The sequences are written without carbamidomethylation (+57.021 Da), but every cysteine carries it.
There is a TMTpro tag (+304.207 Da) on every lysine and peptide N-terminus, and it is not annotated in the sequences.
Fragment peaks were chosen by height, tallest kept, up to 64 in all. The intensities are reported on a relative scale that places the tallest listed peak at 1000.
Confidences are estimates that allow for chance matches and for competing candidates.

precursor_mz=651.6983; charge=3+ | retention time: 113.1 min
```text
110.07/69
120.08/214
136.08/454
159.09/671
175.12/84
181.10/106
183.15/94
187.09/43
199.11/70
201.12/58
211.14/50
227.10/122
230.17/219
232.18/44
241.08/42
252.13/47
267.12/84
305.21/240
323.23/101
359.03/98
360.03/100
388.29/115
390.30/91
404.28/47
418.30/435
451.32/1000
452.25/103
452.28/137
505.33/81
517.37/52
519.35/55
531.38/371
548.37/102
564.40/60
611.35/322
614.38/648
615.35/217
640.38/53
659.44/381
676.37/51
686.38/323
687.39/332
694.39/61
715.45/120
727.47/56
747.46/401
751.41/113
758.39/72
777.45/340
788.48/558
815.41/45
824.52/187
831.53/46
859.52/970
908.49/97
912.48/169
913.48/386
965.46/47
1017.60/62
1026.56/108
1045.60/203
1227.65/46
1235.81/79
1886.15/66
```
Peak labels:
136.08: imm Y
159.09: imm W
305.21: tag ion
390.30: a1
418.30: b1
451.32: y1
531.38: b2
614.38: y2
659.44: b3
777.45: y3
788.48: b4
831.53: a5
859.52: b5
908.49: y4
1017.60: a6
1045.60: b6
Call: LLQEAWMYYK 99%
PTMs: only the fixed ones
Formula: C81[13C]14H143N15[15N]4O22S
Precursor error: +0.2 ppm
Share of listed intensity explained: 54%
Bond coverage: 9 of 9
Source protein: Intermediate conductance calcium-activated potassium channel protein 4 (Kcnn4, O89109)
Protein's organism: Mus musculus
Stretches of unproven order: none

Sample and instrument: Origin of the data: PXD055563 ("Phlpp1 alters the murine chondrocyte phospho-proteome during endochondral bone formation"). Organism of origin: Mus musculus. For digestion, trypsin was used. The instrument used was Orbitrap Fusion Lumos.